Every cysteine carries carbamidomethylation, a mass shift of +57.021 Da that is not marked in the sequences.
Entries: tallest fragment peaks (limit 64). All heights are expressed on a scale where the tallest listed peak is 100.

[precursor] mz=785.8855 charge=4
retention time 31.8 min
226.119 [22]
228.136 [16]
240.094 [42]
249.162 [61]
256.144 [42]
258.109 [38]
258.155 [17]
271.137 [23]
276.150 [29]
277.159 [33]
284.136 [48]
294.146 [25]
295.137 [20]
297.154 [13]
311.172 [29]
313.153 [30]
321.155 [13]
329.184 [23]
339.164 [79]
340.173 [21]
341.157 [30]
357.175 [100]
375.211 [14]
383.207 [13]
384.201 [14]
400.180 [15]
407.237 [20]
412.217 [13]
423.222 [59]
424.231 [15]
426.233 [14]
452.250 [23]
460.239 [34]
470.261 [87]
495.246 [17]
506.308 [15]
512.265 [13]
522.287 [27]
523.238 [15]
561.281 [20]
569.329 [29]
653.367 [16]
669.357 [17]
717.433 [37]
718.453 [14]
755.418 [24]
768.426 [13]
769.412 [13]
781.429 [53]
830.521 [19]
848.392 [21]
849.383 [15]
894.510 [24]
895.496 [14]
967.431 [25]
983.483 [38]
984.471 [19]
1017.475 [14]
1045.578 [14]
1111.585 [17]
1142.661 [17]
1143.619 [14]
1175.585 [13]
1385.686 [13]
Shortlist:
1. [Acetyl]-AGSVLVQAGPWVGYEQANCKGEQFVFEK, probability 0.40
Matched peaks: [(423.222, "y3"), (522.287, "y4"), (669.357, "y5"), (983.483, "y8"), (1111.585, "y9"), (967.431, "y16^2"), (258.109, "b3"), (357.175, "b4"), (470.261, "b5"), (569.329, "b6"), (768.426, "b8"), (848.392, "y14-18^2"), (240.094, "b3-18"), (339.164, "b4-18"), (452.250, "b5-18"), (329.184, "a4"), (226.119, "AGP internal"), (383.207, "PWV internal")]

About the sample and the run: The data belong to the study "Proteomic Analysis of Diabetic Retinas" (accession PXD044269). The analysed material came from Mus musculus. Experimental condition: strain: C57BL/6J; material: retina; extract: global proteome (no glycan enrichment). Enzymatic digestion was performed using trypsin. These are HCD spectra acquired on LTQ Orbitrap Velos.